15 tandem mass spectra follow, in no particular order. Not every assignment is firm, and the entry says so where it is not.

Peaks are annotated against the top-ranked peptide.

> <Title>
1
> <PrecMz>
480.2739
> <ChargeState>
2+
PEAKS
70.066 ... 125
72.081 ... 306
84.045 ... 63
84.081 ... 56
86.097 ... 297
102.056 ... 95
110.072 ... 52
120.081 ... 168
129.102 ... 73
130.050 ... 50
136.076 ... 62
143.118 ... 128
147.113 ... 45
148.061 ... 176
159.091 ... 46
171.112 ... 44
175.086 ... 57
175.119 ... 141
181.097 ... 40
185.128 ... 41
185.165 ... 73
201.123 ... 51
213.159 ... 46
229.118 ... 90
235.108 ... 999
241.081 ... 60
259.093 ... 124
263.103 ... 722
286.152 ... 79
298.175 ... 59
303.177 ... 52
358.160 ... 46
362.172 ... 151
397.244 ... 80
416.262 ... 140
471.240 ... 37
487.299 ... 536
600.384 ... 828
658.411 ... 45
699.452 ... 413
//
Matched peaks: -
Assignment: none found

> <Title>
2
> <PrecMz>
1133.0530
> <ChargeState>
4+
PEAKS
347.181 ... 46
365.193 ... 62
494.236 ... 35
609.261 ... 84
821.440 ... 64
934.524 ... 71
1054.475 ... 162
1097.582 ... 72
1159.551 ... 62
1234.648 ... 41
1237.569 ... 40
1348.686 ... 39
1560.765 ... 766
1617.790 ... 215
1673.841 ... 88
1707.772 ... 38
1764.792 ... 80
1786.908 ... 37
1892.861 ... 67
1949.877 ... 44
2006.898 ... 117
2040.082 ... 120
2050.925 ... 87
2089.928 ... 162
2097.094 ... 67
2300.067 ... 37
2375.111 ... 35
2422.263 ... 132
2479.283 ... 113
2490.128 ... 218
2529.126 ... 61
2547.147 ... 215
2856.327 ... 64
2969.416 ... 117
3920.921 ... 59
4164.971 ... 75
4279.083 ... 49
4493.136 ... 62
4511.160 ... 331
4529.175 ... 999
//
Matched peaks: -
Assignment: no confident match

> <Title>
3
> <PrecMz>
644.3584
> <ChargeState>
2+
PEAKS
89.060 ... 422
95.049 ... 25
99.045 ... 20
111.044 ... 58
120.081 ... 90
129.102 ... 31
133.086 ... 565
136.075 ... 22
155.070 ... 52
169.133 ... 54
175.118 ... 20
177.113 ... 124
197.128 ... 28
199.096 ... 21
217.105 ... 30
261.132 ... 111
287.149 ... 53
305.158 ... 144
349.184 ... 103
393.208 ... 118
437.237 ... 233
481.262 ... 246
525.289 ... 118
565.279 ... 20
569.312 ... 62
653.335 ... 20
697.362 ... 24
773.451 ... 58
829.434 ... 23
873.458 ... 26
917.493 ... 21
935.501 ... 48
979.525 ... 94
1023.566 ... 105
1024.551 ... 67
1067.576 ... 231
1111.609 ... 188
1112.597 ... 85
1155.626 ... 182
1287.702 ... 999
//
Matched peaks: -
Assignment: no reliable match

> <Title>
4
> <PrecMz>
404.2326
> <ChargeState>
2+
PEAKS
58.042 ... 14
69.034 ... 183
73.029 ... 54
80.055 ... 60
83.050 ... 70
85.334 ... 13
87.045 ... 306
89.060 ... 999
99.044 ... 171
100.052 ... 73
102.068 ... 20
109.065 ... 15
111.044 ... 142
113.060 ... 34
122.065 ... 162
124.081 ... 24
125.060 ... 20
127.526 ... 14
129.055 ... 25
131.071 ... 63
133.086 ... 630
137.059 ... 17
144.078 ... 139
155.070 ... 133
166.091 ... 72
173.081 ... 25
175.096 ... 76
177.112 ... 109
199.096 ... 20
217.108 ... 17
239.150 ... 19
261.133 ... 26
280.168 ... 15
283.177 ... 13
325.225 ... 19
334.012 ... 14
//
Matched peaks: -
Assignment: unassigned

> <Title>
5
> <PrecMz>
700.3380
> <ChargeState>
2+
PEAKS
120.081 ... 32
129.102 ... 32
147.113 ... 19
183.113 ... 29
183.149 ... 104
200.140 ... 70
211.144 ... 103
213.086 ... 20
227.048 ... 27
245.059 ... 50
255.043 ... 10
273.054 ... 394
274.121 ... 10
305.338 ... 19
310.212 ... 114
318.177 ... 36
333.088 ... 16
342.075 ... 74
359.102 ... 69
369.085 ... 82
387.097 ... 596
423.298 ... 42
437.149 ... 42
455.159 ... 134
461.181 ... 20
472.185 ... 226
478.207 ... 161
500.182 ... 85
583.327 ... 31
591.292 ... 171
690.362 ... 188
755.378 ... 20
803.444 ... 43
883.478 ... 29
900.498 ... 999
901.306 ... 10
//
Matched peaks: -
Assignment: no peptide assigned

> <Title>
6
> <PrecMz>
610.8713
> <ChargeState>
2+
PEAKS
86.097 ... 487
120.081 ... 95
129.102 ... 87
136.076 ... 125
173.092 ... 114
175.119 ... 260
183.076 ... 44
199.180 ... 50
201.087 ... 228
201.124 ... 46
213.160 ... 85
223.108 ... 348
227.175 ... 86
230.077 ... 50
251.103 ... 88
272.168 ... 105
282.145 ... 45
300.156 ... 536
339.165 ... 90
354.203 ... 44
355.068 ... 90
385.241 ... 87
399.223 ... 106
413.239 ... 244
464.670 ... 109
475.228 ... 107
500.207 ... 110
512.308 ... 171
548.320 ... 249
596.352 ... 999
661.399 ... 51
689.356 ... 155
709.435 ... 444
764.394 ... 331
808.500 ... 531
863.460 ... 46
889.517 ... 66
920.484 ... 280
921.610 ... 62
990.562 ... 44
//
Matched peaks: -
Assignment: no confident match

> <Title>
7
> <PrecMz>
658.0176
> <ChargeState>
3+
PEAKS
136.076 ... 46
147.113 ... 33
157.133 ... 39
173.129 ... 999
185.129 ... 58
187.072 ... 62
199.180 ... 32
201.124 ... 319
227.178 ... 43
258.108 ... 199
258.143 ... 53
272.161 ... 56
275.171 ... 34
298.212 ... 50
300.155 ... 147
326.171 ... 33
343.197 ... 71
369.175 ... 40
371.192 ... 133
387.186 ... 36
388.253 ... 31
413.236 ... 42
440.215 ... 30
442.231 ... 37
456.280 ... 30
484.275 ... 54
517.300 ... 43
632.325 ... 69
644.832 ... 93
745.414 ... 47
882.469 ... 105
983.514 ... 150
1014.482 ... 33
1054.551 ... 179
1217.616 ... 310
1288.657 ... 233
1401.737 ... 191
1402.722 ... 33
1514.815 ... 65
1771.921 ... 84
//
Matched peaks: -
Assignment: unknown

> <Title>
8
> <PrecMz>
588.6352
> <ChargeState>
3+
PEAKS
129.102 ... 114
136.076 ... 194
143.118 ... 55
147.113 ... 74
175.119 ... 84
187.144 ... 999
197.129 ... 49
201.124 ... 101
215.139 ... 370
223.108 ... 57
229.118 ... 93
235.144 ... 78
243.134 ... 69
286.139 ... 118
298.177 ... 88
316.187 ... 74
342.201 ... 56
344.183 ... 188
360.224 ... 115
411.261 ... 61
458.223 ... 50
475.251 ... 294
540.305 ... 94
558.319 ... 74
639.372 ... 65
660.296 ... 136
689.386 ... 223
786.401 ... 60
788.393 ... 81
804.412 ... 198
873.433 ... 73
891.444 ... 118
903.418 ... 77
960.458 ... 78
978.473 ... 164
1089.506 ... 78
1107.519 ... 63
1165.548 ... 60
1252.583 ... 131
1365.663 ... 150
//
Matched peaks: 175.119 -> y1; 660.296 -> y6; 788.393 -> y7; 903.418 -> y8; 1165.548 -> y10; 1252.583 -> y11; 1365.663 -> y12; 286.139 -> b3; 136.076 -> Y immonium
Assignment: GDLLLSYVDKGPESDR (confidence 90%)

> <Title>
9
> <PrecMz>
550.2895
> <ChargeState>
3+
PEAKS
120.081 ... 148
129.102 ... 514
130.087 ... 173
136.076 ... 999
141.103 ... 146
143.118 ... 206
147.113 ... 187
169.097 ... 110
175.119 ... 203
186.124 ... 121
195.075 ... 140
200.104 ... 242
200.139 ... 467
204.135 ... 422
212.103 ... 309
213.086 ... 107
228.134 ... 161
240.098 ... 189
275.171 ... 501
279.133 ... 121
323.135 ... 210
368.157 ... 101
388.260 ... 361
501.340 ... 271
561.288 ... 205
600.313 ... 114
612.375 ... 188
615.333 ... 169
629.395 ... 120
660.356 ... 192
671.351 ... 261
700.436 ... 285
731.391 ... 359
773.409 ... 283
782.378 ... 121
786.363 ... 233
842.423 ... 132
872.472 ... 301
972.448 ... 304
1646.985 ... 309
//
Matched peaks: 147.113 -> y1; 200.139 -> b2; 129.102 -> y1-H2O; 130.087 -> y1-NH3; 136.076 -> Y immonium
Assignment: KAKDYTYLYGEGLK (confidence 35%); else TIEDLIEFVRDNGK (confidence 20%)
Another sequence also explains some of the peaks.

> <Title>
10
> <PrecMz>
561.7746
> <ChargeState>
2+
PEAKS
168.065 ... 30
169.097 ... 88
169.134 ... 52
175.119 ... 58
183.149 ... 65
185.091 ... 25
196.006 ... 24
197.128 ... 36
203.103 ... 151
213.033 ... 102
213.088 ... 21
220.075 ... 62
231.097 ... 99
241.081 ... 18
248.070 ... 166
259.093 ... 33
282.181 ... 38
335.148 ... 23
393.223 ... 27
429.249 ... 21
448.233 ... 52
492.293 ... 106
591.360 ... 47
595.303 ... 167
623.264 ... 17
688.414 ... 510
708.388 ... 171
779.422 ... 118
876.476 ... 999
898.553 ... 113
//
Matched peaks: -
Assignment: no confident match

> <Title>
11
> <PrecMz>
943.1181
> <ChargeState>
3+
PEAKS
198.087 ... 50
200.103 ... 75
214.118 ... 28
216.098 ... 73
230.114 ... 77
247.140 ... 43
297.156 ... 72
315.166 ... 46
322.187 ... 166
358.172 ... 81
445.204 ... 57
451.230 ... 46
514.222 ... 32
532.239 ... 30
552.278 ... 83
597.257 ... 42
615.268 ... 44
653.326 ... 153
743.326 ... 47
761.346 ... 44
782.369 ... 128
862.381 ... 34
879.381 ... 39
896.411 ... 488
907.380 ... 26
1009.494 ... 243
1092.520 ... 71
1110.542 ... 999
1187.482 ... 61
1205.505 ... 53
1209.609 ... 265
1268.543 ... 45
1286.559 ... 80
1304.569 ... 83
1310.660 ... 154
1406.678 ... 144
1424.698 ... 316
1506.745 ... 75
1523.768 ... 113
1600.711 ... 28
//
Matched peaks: -
Assignment: no peptide assigned

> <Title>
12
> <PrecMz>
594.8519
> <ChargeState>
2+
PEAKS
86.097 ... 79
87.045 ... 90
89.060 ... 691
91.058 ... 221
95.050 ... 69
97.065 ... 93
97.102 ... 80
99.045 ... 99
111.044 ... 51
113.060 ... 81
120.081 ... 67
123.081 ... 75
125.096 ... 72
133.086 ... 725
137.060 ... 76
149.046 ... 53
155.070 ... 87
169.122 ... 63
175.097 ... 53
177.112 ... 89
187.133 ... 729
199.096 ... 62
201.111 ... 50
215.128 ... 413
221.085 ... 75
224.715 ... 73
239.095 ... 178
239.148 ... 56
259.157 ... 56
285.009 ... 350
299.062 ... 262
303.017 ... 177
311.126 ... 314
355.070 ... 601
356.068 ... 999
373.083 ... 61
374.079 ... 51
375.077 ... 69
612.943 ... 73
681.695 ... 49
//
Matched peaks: -
Assignment: none found

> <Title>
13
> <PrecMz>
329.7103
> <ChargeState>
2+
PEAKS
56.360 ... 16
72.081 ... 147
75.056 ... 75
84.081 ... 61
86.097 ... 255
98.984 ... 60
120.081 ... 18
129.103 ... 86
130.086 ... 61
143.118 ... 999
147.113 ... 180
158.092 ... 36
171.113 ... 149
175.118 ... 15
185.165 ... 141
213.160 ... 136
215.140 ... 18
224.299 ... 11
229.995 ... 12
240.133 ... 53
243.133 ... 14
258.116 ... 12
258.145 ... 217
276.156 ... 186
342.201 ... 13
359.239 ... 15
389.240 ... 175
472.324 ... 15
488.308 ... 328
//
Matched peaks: -
Assignment: not identified

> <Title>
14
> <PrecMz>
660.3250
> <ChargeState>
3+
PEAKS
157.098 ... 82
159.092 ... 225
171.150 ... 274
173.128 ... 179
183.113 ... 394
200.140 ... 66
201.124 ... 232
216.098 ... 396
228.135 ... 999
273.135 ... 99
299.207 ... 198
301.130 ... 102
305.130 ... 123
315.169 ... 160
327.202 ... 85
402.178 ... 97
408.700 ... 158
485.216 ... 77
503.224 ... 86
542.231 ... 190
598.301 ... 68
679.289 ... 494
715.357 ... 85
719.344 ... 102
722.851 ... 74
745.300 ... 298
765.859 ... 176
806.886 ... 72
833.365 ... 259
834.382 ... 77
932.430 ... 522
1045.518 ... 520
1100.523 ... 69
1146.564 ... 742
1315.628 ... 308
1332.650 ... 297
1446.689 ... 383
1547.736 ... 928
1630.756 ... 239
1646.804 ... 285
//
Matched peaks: -
Assignment: no peptide assigned

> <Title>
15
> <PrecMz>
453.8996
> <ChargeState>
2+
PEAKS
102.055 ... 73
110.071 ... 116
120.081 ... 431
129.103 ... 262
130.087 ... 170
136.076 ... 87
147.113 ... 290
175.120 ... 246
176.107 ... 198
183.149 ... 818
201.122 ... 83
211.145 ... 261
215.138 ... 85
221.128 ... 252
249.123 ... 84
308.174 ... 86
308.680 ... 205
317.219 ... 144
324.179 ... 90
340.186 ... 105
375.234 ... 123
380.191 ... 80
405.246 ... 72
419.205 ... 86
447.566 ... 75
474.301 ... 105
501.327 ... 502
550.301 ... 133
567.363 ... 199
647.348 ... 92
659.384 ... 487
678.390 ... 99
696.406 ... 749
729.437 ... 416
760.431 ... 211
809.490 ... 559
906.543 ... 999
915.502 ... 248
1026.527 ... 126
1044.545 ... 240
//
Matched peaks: -
Assignment: unidentified

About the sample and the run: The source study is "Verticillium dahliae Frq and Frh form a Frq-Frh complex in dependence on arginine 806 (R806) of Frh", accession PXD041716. Sample origin: Verticillium dahliae JR2. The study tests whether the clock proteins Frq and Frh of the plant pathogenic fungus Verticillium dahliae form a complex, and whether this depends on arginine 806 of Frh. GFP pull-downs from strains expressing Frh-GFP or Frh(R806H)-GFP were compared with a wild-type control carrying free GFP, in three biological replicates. Mycelia grown 2 days in simulated xylem medium in light; GFP-trap pull-down; chloroform-methanol extraction; trypsin digestion with RapiGest; StageTip cleanup; LC-MS/MS on Q Exactive HF (HCD); MaxQuant/Perseus label-free analysis. The peptides come from proteins digested with trypsin. Mass spectrometer: Q Exactive HF. The software merged each recognised isotope cluster into one peak at charge 1.